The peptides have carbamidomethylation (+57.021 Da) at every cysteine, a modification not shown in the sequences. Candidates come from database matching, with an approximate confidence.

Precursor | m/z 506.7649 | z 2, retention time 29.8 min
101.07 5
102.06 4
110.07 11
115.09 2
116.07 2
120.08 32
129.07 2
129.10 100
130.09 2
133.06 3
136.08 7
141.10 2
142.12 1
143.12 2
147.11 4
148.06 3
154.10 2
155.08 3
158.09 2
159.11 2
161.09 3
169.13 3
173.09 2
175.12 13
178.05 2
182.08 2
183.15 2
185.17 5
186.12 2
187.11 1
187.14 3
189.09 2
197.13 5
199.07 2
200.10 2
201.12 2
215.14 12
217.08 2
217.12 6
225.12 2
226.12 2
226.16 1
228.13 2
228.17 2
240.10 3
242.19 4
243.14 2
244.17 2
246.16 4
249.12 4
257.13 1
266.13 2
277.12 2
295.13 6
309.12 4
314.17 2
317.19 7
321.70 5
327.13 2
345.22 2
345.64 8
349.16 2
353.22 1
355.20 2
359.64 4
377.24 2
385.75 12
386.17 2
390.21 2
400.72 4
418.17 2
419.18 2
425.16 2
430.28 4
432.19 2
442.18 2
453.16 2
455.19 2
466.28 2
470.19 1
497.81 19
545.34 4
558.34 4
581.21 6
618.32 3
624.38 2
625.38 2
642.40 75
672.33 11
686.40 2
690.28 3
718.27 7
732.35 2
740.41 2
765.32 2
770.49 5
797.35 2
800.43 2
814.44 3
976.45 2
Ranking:
1) (-17.03)-QSQQQLAAR: probable, 90%
PTMs: cyclisation to pyroglutamate on the N-terminus; Formula: C41H69N15O15; Calculated mass: 1011.5098 Da; Mass error: +5.4 ppm; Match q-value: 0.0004; Measured neutral mass: 1011.515 Da; Order taken from the database: Q1-S2
Peak annotations: imm Q 101.07, y1-17 158.09, y1 175.12, b2 199.07, y2 246.16, b3-18 309.12, y3 317.19, b3 327.13, y4 430.28, b4 455.19, y5 558.34, y6 686.40

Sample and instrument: For digestion, trypsin was used. Data were collected with HCD fragmentation on Q Exactive.